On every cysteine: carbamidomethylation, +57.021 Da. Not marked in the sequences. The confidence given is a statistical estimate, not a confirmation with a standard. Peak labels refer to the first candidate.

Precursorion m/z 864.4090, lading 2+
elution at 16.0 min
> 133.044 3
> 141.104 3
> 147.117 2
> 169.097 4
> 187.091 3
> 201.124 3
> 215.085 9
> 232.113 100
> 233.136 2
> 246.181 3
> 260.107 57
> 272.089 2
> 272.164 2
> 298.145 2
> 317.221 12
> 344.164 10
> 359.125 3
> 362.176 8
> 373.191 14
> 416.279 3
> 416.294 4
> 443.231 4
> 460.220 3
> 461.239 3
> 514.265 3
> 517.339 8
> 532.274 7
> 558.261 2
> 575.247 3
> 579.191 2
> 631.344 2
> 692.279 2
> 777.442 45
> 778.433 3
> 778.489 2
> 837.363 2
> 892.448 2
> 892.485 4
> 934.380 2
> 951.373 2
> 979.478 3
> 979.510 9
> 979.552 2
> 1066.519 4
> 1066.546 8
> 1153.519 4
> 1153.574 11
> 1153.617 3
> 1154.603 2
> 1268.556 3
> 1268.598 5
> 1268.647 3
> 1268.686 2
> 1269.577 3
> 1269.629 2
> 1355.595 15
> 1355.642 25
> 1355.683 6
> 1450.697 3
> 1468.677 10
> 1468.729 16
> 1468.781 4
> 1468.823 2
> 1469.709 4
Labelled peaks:
246.18,y(2)
317.22,y(3)
416.29,y(4)
517.34,y(5)
777.44,y(7)
892.49,y(8)
979.51,y(9)
1066.55,y(10)
1153.57,y(11)
1268.60,y(12)
1355.64,y(13)
1468.73,y(14)
260.11,b(2)
373.19,b(3)
460.22,b(4)
575.25,b(5)
951.37,b(9)
1450.70,y(14)-H2O
133.04,a(1)
232.11,a(2)
201.12,LS internal
461.24,PYTV internal
532.27,PYTVA internal
631.34,PYTVAV internal
Shortlist:
  CVLSDSSSDPYTVAVK [0.99]
Modified residues: only the fixed ones; Molecular formula: C73H118N18O28S; Mass error: -2.8 ppm; Explained intensity: 70%; Measured neutral mass: 1726.803 Da; Stretches of unproven order: C1-V2, P10-Y11, V15-K16

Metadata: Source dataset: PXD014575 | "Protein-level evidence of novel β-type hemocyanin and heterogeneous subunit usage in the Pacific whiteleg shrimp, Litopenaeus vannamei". Species of origin: Penaeus vannamei. The sample: material: hemolymph. The protease here was trypsin. The measurements were made on TripleTOF 5600.